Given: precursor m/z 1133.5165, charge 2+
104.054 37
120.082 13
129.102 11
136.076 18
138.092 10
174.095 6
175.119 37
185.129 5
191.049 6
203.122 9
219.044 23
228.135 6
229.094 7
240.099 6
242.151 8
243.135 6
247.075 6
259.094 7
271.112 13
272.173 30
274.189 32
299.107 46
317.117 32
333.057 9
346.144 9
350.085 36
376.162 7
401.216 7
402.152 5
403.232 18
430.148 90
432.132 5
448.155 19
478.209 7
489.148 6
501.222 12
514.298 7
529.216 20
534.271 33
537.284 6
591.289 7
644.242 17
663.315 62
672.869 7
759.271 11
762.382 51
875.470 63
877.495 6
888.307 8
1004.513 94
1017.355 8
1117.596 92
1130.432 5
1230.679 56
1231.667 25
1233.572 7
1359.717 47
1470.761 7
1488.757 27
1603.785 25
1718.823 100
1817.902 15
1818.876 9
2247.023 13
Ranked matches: unidentified

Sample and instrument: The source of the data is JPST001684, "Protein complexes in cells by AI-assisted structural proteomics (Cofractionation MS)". Species: Bacillus subtilis subsp. subtilis str. 168. Conditions of this sample: strain: 168. Enzyme: trypsin. The measurements were made on Q Exactive.